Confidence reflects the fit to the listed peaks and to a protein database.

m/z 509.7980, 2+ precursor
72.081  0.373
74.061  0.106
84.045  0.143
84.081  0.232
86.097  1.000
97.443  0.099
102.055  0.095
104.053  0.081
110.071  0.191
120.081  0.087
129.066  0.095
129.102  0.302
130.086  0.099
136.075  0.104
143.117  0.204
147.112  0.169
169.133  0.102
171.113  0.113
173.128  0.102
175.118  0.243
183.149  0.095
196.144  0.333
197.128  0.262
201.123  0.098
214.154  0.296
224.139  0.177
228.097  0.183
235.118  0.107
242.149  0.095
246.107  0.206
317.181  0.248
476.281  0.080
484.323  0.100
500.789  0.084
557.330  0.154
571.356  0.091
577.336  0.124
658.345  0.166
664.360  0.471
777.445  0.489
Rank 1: QILSTTTVR (prob. 99%)
Formula: C43H79N13O15; Mass error: -0.4 ppm; Explained intensity: 48%; Bonds covered: 4 of 8; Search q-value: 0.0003; Taxon: Mus musculus; Neutral mass: 1017.581 Da
Peak labels:
immonium V: 72.081
immonium T: 74.061
immonium Q-17: 84.045
immonium L/I: 86.097
LS-28 internal: 173.128
y1: 175.118
LS internal: 201.123
a2: 214.154
b2-18: 224.139
b2: 242.149
y4: 476.281
parent-18^2: 500.789
y6: 664.360
y7: 777.445

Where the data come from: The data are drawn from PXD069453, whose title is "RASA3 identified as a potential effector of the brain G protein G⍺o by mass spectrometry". Sample organism: Mus musculus. Conditions of this sample: material: whole brain lysate immunoprecipitate; treatment: control IgG IP; extract: gel plug in-gel tryptic digest. The enzyme used for digestion was trypsin. The instrument in this experiment was Q Exactive Plus; ions were fragmented by HCD.